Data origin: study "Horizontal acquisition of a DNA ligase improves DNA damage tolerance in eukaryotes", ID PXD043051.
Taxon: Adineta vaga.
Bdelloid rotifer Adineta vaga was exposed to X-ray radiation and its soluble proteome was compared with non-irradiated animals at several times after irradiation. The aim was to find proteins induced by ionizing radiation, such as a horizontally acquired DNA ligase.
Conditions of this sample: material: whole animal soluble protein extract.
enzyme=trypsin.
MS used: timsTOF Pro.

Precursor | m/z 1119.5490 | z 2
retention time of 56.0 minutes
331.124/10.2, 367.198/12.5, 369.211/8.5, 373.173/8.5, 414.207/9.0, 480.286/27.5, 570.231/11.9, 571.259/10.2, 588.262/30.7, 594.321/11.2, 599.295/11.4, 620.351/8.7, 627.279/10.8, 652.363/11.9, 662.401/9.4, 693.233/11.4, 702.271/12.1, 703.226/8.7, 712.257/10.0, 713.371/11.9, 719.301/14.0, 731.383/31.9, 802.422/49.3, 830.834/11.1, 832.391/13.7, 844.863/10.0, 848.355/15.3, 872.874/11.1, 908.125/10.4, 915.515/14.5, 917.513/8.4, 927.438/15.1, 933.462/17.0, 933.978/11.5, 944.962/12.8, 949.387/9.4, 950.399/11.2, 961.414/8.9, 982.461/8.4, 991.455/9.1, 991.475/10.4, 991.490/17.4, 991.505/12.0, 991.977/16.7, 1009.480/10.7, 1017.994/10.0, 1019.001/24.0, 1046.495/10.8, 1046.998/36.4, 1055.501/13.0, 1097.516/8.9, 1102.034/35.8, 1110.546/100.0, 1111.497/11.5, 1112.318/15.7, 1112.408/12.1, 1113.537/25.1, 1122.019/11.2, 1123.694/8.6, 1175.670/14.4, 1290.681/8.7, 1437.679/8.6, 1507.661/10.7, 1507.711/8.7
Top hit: EKDTNMETNFLLAHNLYGK
Probability: 0.98
Molecular formula: C98H152N26O32S
Precursor mass error: +2.1 ppm
Backbone bonds with an ion: 14 of 18
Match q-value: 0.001
Precursor neutral mass: 2237.083 Da
Order not fixed by the main ion series: E1-D3, T4-N5, F10-L11
Peak labels: 331.124 int DTN, 367.198 y3, 373.173 b3, 480.286 y4, 588.262 b5, 594.321 y5, 702.271 b6-NH3, 719.301 b6, 731.383 y6, 802.422 y7, 848.355 b7, 915.515 y8, 927.438 b16-H2O^2, 933.462 y16^2, 949.387 b8, 982.461 y17-NH3^2, 1009.480 b17-NH3^2, 1017.994 b17^2, 1046.495 b18^2, 1110.546 precursor-H2O^2, 1175.670 y10, 1507.711 b13